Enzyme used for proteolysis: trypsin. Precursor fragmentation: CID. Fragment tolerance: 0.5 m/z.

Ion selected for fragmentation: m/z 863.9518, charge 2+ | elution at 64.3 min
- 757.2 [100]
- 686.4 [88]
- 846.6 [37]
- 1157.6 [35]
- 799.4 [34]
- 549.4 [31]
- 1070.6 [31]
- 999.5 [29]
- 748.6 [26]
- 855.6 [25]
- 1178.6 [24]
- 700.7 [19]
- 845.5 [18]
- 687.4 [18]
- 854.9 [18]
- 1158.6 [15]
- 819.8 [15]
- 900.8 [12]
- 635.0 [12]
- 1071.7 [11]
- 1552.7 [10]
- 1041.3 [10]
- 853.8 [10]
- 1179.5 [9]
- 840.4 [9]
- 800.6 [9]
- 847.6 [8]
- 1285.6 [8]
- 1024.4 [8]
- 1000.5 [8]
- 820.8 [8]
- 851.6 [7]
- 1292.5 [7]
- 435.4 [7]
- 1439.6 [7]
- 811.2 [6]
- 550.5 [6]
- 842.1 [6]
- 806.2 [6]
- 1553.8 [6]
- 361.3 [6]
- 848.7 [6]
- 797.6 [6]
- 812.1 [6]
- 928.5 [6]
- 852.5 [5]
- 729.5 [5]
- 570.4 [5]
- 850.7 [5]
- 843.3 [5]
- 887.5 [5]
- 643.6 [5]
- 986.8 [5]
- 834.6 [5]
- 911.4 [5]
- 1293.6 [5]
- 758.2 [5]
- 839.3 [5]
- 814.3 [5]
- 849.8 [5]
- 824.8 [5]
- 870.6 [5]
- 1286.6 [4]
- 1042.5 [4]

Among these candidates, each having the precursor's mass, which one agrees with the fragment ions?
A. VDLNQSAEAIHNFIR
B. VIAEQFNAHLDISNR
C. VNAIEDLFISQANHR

VDLNQSAEAIHNFIR (A). Matched b and y fragment ions: 20 for A, 4 for B and 3 for C.

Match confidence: 0.99
What each peak is: 435.4 (y3); 549.4 (y4); 686.4 (y5); 799.4 (y6); 870.6 (y7); 999.5 (y8); 1070.6 (y9); 1157.6 (y10); 1285.6 (y11); 700.7 (y12++); 757.2 (y13++); 570.4 (b5); 928.5 (b9); 1178.6 (b11); 1292.5 (b12); 1439.6 (b13); 1552.7 (b14); 839.3 (b8-H2O); 840.4 (b8-NH3); 911.4 (b9-NH3); 1024.4 (b10-NH3); 854.9 (precursor-H2O++); 550.5 (y4 13C); 687.4 (y5 13C); 800.6 (y6 13C); 1000.5 (y8 13C); 1071.7 (y9 13C); 1158.6 (y10 13C); 1179.5 (b11 13C); 1286.6 (y11 13C); 1293.6 (b12 13C); 1553.8 (b14 13C)